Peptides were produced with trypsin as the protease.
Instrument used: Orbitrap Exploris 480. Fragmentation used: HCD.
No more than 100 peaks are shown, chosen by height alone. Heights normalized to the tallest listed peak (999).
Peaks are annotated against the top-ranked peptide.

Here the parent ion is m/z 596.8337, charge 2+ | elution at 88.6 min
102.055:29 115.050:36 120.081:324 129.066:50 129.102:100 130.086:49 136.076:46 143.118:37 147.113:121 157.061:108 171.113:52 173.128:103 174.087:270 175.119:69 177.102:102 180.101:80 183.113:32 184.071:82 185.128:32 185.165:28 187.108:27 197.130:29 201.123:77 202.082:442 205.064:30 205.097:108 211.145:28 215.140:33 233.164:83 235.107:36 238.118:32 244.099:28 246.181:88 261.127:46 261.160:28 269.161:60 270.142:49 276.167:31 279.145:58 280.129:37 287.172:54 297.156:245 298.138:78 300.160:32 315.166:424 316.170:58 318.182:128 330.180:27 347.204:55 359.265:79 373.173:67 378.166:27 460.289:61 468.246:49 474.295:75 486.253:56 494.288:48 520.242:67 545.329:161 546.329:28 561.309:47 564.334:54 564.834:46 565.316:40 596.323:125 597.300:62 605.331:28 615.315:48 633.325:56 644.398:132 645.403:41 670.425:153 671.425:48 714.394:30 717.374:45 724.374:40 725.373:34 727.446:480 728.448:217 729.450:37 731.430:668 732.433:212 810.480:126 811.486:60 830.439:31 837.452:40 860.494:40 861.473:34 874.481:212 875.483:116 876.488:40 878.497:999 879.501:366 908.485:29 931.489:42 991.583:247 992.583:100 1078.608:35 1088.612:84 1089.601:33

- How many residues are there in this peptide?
  Peptide length = 11 residues.

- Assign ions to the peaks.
  * 147.113 = y(1)
* 246.181 = y(2)
* 359.265 = y(3)
* 474.295 = y(4)
* 545.329 = y(5)
* 644.398 = y(6)
* 731.430 = y(7)
* 878.497 = y(8)
* 991.583 = y(9)
* 1078.608 = y(10)
* 202.082 = b(2)
* 315.166 = b(3)
* 129.102 = y(1)-H2O
* 130.086 = y(1)-NH3
* 860.494 = y(8)-H2O
* 861.473 = y(8)-NH3
* 184.071 = b(2)-H2O
* 297.156 = b(3)-H2O
* 298.138 = b(3)-NH3
* 174.087 = a(2)
* 287.172 = a(3)
* 143.118 = internal VA-CO
* 171.113 = internal VA
* 173.128 = internal SL-CO
* 183.113 = internal SL-H2O
* 187.108 = internal SV
* 201.123 = internal SL
* 233.164 = internal LF-CO
* 235.107 = internal FS
* 261.160 = internal LF
* 373.173 = internal SVAD
* 120.081 = imm(F)
* 316.170 = b(3) M+1
* 546.329 = y(5) M+1
* 645.403 = y(6) M+1
* 732.433 = y(7) M+1
* 879.501 = y(8) M+1
* 992.583 = y(9) M+1

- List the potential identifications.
  NSLFSVADIVK (confident)
Looks chimeric with: GFIM[Oxidation]GPILATR [z=2] - y(1) 175.119, b(2) 205.097, y(2) 276.167, b(3) 318.182, y(3) 347.204, y(4) 460.289, y(6) 670.425, y(7) 727.446, y(8) 874.481